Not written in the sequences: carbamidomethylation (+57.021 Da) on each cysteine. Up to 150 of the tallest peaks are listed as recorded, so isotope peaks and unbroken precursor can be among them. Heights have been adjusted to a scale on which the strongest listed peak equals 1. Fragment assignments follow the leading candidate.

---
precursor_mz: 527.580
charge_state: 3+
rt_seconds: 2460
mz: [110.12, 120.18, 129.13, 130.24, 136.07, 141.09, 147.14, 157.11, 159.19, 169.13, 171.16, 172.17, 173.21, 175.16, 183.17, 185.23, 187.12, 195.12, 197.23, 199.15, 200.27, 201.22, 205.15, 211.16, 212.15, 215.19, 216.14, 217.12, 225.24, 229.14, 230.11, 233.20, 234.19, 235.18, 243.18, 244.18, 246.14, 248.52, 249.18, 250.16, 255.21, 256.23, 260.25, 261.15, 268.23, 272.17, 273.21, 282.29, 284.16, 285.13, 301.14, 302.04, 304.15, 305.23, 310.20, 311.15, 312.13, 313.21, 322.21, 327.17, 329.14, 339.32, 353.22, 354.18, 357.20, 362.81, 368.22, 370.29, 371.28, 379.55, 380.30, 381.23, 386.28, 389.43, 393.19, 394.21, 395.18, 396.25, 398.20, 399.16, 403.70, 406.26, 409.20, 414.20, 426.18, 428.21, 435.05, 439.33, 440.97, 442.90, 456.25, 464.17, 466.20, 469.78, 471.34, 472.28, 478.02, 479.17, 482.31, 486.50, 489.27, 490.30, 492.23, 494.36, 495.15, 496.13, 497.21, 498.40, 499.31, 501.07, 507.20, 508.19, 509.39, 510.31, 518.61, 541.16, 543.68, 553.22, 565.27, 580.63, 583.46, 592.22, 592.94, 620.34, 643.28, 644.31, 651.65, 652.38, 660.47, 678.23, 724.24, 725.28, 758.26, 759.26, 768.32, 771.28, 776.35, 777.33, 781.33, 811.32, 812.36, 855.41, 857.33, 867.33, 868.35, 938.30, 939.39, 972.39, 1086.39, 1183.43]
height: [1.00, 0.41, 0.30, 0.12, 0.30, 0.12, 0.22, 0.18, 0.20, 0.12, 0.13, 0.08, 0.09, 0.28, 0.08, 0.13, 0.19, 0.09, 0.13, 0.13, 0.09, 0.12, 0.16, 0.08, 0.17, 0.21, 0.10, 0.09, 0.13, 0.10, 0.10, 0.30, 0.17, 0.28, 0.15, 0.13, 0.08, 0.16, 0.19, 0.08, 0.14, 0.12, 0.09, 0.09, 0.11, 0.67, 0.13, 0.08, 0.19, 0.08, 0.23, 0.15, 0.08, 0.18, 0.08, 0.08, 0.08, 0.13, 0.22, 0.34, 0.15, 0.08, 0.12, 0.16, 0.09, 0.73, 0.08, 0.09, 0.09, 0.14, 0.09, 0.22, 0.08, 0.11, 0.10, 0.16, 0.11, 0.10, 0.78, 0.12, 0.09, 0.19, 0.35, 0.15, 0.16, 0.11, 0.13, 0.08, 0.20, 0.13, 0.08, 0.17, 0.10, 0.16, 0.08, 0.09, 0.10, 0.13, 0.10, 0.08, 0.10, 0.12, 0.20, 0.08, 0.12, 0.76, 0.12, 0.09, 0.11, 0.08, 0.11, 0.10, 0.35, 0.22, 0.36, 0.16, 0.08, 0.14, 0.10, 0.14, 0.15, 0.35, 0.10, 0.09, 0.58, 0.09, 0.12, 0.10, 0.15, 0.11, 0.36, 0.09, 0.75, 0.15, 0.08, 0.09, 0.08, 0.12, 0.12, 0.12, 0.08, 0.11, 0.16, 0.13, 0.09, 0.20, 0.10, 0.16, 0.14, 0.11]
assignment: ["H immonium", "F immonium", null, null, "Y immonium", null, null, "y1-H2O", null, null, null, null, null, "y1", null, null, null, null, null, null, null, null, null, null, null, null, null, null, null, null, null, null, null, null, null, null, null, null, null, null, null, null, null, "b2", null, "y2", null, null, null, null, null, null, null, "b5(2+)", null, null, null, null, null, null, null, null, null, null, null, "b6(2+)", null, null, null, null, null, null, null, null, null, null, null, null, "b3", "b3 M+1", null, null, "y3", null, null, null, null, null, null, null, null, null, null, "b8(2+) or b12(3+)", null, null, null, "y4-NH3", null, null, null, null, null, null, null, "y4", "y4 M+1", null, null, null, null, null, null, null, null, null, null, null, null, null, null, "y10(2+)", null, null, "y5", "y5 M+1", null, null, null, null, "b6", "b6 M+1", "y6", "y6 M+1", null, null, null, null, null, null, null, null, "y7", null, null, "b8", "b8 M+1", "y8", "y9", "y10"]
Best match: PYHPNDVDFSHPR (near certain)
Elemental formula: C71H97N21O21
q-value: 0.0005
Order taken from the database: P1-Y2

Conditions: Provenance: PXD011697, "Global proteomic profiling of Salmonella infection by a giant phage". The specimen is from Salmonella phage SPN3US. Sample details: material: cells; medium: M9CA medium with glucose. enzyme=trypsin. MS instrument: Orbitrap Fusion Lumos. The fragment scans are low resolution (about ±0.5 m/z).